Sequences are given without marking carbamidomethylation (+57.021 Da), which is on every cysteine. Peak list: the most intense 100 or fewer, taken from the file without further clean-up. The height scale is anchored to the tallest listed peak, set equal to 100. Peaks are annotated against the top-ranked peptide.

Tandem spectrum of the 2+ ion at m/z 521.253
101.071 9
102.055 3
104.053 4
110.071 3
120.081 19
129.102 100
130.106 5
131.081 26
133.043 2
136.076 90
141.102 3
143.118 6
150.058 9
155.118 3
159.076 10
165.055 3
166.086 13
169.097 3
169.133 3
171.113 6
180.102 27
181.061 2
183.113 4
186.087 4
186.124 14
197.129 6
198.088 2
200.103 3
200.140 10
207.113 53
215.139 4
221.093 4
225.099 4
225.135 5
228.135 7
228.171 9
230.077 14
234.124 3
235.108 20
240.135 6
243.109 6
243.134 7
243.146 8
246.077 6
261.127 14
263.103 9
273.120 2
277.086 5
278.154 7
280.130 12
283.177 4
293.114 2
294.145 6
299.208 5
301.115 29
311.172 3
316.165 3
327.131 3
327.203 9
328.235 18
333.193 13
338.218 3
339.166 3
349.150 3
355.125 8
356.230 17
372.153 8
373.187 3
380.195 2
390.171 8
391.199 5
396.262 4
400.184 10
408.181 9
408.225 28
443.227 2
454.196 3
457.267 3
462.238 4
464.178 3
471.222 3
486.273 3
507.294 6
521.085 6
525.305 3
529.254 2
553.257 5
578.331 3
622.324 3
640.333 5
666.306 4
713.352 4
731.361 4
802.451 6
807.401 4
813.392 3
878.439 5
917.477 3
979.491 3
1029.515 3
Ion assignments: 120.08: F immonium; 136.08: Y immonium; 166.09: y1+; 207.11: a2+; 235.11: b2+; 263.10: y2-NH3+; 280.13: y2+; 299.21: internal AVK; 301.12: internal AND; 349.15: b3+; 372.15: internal ANDA; 391.20: y3-NH3+; 400.18: internal NDAV; 408.23: y3+; 464.18: b4+; 507.29: y4+; 578.33: y5+; 807.40: y7+; 878.44: y8+
Shortlist: {"YANDAVKNF": "firm, 99%"}
Modifications: none
Explained intensity: 36%
Bonds covered: 8 of 8
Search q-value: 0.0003

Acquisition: The specimen is from Caenorhabditis elegans. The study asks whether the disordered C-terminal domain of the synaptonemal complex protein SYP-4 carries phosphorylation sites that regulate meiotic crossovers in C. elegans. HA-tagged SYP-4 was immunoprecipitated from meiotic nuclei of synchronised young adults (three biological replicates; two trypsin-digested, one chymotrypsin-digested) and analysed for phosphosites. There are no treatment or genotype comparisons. Conditions of this sample: strain: syp-4::ha(ie29); gfp::cosa-1(meIs8); genotype: HA-tagged SYP-4, GFP-tagged COSA-1; material: meiotic nuclei from germline; time: young adult (48 hours after L1); medium: peptone-enriched nematode growth medium with E. coli OP50; treatment: bait: anti-HA antibody (SYP-4::HA); extract: anti-HA immunoprecipitation, in-gel digestion. Cleaved with chymotrypsin.